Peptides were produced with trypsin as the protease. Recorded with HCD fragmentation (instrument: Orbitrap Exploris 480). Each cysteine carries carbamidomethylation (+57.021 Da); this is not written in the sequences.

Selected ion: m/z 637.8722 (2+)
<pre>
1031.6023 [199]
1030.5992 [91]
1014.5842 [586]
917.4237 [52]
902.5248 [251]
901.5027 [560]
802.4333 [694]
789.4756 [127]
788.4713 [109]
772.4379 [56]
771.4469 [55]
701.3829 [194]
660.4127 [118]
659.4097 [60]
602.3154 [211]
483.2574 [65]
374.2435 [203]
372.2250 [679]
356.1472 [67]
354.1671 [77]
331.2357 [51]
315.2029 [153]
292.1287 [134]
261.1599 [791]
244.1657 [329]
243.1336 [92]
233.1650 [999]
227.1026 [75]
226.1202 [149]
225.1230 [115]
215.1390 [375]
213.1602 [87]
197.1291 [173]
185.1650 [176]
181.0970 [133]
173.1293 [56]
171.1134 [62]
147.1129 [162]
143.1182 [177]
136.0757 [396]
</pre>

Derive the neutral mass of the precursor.
Applying (m/z − 1.00728) × 2 yields 1273.730 Da.

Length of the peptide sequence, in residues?
Its length is 11 residues.

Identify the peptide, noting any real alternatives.
FIIVTVTEPQK
Confidence: 0.99

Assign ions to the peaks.
147.1129 y1; 185.1650 internal IV-CO; 213.1602 internal IV; 226.1202 internal PQ; 227.1026 internal EP; 233.1650 a2; 261.1599 b2; 372.2250 y3; 374.2435 b3; 483.2574 y4-H2O; 602.3154 y5; 701.3829 y6; 802.4333 y7; 901.5027 y8; 1014.5842 y9

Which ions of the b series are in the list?
b2 and b3.

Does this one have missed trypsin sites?
Missed sites: 0.

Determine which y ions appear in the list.
y1, y3, y5, y6, y7, y8 and y9.